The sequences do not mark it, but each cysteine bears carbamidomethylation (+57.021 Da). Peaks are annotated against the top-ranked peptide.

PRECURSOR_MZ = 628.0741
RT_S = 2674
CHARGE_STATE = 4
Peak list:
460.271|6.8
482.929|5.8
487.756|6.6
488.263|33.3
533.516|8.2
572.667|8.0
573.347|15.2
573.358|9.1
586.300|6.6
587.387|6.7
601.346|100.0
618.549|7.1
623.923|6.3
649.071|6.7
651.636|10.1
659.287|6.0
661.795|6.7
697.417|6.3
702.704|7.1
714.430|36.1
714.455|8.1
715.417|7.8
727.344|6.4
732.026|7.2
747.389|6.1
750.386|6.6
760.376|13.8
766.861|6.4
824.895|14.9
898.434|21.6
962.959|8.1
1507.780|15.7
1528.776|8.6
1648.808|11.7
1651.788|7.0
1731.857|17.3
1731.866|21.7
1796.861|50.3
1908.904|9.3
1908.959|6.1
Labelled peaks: 587.387 = y5, 760.376 = y13^2, 1648.808 = y14 +E, 824.895 = y14^2, 898.434 = y15^2 +F, 1908.959 = y16 +I, 488.263 = b4, 601.346 = b5 +I, 714.430 = b6 +I, 1731.857 = y15-64, 697.417 = b6-17, 460.271 = a4
Possible peptides:
* RYPAIIFEM(ox)EREAGDQILDVK, probability 0.90
Modified residues: oxidation on M9; Calculated mass: 2508.2683 Da; Matched intensity: 50%; Backbone bonds with an ion: 6 of 20; From protein: Probable ATP-binding protein YbiT (D1631_01175, A0A3M7LGC0); Precursor neutral mass: 2508.267 Da; Order not fixed by the main ion series: R1-A4, M9-Q16, I17-K21

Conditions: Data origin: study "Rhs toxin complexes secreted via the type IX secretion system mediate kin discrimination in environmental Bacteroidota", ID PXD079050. Source organism: Chryseobacterium nematophagum. Recorded for this sample: material: culture supernatant (secreted proteins); time: overnight culture; extract: TCA precipitation. Enzymatic digestion was performed using trypsin. Spectra from timsTOF HT.